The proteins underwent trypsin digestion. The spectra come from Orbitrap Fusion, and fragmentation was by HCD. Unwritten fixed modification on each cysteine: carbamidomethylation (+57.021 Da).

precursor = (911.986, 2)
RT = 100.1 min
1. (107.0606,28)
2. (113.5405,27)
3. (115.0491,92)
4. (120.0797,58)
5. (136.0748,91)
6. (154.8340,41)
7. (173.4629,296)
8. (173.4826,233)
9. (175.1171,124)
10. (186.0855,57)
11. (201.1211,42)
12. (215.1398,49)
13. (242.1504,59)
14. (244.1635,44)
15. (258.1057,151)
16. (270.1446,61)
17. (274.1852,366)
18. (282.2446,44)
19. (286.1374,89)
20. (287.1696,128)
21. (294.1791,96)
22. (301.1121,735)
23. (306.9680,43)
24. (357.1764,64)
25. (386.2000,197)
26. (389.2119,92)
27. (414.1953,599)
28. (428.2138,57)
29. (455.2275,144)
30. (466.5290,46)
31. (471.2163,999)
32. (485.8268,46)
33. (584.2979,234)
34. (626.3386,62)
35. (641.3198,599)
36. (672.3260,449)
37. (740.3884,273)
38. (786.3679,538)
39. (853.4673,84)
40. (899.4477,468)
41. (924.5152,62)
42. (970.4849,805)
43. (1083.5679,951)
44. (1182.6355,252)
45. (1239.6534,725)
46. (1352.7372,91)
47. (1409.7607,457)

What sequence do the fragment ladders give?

The 2+ precursor ion, m/z 911.986, has neutral mass 1821.957 Da.

Beginning at water plus a proton (19.018), read the y ions from the C-terminus:
y1 175.1171: +156.0993 = R
y2 274.1852: +99.0681 = V
y3 389.2119: +115.0267 = D
y? 672.3260: +283.1141 = a gap that may be P + W (this step gives no order)
y? 786.3679: +114.0419 = N
y? 899.4477: +113.0798 = L/I
y? 970.4849: +71.0372 = A
y? 1083.5679: +113.0830 = L/I
y? 1182.6355: +99.0676 = V
y? 1239.6534: +57.0179 = G
y? 1352.7372: +113.0838 = L/I
y? 1409.7607: +57.0235 = G
The whole peptide (MH+) lies 413.20 above the last y ion, matching a gap of unknown composition

b ladder, read from the N-terminal end, beginning with a proton (1.007):
b? 115.0491: +114.0418 = a mass that would fit N, or G + G
b? 186.0855: +71.0364 = A
b? 301.1121: +115.0266 = D
b? 414.1953: +113.0832 = L/I
b? 471.2163: +57.0210 = G
b? 584.2979: +113.0816 = L/I
b? 641.3198: +57.0219 = G
b? 740.3884: +99.0686 = V
b? 853.4673: +113.0789 = L/I
b? 924.5152: +71.0479 = A

Putting the steps together: [114.0418]ADLGLGVLALN[283.1141]DVR. This is not a full sequence. Mass does not tell L from I, so L stands for either.

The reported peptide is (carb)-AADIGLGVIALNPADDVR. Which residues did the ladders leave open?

The gap of 114.0418 is (carb)-A, calculated 114.043.
The gap of 283.1141 is PAD, calculated 283.117.
The peptide's calculated mass is 1821.958 Da.

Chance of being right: 0.90
Peaks accounted for:
- b1, 115.0491
- y1, 175.1171
- b2, 186.0855
- y2, 274.1852
- internal-DIG, 286.1374
- b3, 301.1121
- internal-ADIG, 357.1764
- a4, 386.2000
- y3, 389.2119
- b4, 414.1953
- b5, 471.2163
- b6, 584.2979
- b7, 641.3198
- y6, 672.3260
- b8, 740.3884
- y7, 786.3679
- b9, 853.4673
- y8, 899.4477
- b10, 924.5152
- y9, 970.4849
- y10, 1083.5679
- y11, 1182.6355
- y12, 1239.6534
- y13, 1352.7372
- y14, 1409.7607